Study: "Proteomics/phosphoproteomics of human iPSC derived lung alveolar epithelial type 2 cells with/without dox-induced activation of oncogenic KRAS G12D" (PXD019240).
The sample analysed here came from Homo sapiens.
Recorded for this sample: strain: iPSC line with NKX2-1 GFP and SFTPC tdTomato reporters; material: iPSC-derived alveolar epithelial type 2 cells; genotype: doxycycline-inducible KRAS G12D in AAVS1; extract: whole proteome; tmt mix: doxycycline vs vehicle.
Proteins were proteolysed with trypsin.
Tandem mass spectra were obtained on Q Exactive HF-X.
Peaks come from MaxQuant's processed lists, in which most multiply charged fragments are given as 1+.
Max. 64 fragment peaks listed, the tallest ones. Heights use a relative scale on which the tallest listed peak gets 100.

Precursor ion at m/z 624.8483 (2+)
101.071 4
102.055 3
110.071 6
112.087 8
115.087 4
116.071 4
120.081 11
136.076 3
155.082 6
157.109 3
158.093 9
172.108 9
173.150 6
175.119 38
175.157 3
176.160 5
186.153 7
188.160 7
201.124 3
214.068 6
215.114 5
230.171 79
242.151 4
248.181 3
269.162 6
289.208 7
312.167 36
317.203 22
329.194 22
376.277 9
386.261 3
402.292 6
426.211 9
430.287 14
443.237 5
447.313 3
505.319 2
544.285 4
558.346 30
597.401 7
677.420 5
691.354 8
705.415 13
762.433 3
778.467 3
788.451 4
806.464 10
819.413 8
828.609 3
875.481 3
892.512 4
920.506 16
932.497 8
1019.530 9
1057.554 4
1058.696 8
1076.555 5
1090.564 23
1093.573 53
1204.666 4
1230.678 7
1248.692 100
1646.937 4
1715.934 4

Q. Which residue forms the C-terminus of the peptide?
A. It is arginine (R).

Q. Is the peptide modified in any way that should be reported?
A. Yes (a TMT 6/10/11-plex tag on the N-terminus).

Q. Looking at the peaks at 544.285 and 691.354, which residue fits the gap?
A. Here the gap is 147.069, a match for phenylalanine (F) with its residue mass of 147.068.

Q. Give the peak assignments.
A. y1 +R 175.119, y3 +PG 329.194, y4 +N 443.237, y5 +T 544.285, y6 +F 691.354, y7 +Q 819.413, y8 +L 932.497, b1 +[+229.1629]-S 317.203, b2 +L 430.287, b3 +Q 558.346, b4 +F 705.415, b5 +T 806.464, b6 +N 920.506, y1-H2O 157.109, y1-NH3 158.093, y2-NH3 215.114, y3-NH3 312.167, y4-NH3 426.211, b5-H2O 788.451, b8-NH3 1057.554, a1 289.208, a2 402.292, a4 677.420, a5 778.467, a6 892.512, prec 1248.692, immonium Q 101.071, immonium R-NH3 112.087, immonium F 120.081, tag ion 230.171

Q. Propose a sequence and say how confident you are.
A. [+229.1629]-SLQFTNPGR [0.99]